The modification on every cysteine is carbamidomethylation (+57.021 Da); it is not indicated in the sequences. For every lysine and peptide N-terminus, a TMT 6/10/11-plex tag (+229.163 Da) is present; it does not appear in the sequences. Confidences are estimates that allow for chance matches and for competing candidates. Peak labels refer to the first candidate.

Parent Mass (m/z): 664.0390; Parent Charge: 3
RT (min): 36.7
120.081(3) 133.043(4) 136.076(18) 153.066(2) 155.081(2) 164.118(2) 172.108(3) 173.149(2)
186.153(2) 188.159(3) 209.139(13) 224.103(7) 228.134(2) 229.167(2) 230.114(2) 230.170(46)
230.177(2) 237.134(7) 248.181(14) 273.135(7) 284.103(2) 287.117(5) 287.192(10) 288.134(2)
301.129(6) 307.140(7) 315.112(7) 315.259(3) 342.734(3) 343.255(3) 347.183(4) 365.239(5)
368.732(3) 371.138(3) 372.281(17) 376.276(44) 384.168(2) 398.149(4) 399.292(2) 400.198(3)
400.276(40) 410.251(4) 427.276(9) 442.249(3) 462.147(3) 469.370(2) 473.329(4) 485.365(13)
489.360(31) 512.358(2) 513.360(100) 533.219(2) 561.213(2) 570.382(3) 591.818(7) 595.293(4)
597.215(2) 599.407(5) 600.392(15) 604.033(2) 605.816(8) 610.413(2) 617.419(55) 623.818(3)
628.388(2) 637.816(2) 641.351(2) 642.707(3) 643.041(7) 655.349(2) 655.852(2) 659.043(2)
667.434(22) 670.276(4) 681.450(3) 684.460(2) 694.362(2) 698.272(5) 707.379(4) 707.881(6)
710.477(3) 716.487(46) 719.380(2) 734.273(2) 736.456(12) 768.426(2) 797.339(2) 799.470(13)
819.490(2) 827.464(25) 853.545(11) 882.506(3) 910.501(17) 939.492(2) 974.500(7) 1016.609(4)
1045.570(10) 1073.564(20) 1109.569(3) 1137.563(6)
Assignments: 376.276 = y1; 489.360 = y2; 617.419 = y3; 716.487 = y4; 853.545 = y5; 427.276 = y5++; 1016.609 = y6; 287.192 = b1; 400.276 = b2; 513.360 = b3; 610.413 = b4; 667.434 = b5; 827.464 = b6; 974.500 = b7; 1137.563 = b8; 637.816 = b9++; 599.407 = y3-H2O; 600.392 = y3-NH3; 910.501 = b7-CH4SO; 1073.564 = b8-CH4SO; 372.281 = a2; 485.365 = a3; 799.470 = a6; 1109.569 = a8; 642.707 = parent-CH4SO+++; 155.081 = int PG; 209.139 = int HV-CO; 228.134 = int VQ; 237.134 = int HV; 273.135 = int YH-CO; 301.129 = int YH; 315.112 = int PGC; 400.198 = int YHV; 462.147 = int PGCM[Oxidation]; 133.043 = imm(C(cam)); 136.076 = imm(Y); 230.170 = tag ion
Proposed sequence: GLLPGCM[Oxidation]YHVQLK (confident, 99%)
Modified residues: oxidation on M7; Molecular formula: C84[13C]8H150N20[15N]2O22S2; Calculated mass: 1989.0946 Da; Matched intensity: 75%; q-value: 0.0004; Source protein: Nodal modulator 1 (Nomo1, D3ZSA9); Protein's organism: Rattus norvegicus; Measured neutral mass: 1989.095 Da

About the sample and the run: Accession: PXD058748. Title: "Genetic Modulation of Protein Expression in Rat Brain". The sample was taken from Rattus norvegicus. The sample: material: whole brain. Enzyme: trypsin. Data were collected with HCD fragmentation on Orbitrap Fusion.